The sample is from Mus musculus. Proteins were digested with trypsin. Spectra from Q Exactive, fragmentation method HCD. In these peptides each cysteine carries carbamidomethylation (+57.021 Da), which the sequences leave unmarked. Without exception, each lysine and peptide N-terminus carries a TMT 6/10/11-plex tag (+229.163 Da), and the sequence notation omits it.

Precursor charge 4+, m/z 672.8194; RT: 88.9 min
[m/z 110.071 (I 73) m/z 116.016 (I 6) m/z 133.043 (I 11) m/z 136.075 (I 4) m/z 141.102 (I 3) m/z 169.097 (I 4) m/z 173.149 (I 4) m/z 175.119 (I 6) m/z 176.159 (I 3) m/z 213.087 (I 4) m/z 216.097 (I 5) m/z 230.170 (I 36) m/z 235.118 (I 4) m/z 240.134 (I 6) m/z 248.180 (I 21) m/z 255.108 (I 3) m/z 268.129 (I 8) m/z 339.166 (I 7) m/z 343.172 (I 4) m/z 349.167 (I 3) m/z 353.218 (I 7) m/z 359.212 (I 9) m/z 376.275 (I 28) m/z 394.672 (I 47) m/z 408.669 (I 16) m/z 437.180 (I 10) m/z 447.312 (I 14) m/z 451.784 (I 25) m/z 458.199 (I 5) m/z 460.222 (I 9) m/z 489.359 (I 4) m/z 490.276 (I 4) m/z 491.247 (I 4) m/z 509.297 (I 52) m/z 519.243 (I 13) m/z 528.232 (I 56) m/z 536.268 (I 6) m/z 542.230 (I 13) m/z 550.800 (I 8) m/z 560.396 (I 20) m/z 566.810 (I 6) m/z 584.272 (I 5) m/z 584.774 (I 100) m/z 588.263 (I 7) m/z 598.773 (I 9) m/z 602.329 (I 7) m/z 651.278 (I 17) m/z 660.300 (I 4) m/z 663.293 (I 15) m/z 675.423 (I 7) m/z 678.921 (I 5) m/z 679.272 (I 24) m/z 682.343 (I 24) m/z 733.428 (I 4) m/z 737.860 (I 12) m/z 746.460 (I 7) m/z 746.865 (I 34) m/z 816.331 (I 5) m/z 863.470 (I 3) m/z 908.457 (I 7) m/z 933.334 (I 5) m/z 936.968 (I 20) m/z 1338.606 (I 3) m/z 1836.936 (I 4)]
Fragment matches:
376.275  y1 +K
447.312  y2 +A
560.396  y3 +L
675.423  y4 +D
746.460  y5 +A
451.784  y6²⁺ +R
509.297  y7²⁺ +D
566.810  y8²⁺ +D
602.329  y9²⁺ +A
682.343  y10²⁺ +C
746.865  y11²⁺ +E
908.457  y14²⁺ +D(-h2o)LL
936.968  y15²⁺ +G
359.212  b1 +E
519.243  b2 +C
679.272  b3 +C
816.331  b4 +H
408.669  b4²⁺
437.180  b5²⁺ +G
542.230  b7²⁺ +D(-h2o)L
598.773  b8²⁺ +L
663.293  b9²⁺ +E
737.860  y11-H2O²⁺
491.247  a2
651.278  a3
268.129  internal GD(-h2o)L
343.172  internal DRA
458.199  internal ADDR
110.071  imm(H)
133.043  imm(C(cam))
230.170  tag ion
Possible sequences:
- ECCHGD(-h2o)LLECADDRADLAK, probability 85%
Formula: C104[13C]8H180N30[15N]2O38S3
Monoisotopic mass: 2687.2508 Da
Bond coverage: 17 of 18